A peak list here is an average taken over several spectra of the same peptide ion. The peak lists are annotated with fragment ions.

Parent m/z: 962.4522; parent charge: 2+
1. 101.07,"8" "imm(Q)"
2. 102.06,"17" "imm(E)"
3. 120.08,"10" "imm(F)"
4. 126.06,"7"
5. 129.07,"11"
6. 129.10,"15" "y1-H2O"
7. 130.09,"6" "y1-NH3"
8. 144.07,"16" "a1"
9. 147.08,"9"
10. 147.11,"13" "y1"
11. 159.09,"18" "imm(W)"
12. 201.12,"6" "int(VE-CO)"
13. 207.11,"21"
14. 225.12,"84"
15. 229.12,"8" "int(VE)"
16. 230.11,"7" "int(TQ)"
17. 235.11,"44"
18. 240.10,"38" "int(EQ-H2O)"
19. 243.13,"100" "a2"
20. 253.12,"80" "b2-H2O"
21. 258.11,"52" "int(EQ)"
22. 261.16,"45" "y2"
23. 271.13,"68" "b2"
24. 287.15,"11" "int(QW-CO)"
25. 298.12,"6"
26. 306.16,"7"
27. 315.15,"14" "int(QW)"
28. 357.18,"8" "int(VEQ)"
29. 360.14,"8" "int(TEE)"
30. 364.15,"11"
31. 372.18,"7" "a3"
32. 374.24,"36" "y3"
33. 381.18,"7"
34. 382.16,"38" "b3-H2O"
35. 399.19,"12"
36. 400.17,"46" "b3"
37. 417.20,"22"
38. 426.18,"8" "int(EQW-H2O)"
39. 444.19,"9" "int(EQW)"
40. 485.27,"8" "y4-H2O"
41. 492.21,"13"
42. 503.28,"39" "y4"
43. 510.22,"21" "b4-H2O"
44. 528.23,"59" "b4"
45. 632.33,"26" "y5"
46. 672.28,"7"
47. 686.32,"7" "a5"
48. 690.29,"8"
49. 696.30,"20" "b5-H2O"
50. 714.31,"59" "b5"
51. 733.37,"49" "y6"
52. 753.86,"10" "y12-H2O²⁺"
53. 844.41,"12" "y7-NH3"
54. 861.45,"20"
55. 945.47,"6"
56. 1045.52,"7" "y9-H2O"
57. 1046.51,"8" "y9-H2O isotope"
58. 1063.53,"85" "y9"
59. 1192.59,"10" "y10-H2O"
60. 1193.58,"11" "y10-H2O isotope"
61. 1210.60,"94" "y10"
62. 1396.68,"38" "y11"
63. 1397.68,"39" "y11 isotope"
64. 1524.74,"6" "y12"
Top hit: [Acetyl]-EVEQWFTTQTEELNK
Confidence in the match: 0.99
PTMs: acetylation on the N-terminus
Intensity explained: 81%
Cleavages seen: 11 of 14
Order not fixed by the main ion series: E1-V2, T7-Q9

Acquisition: Organism: Homo sapiens. Method used for fragmentation: HCD.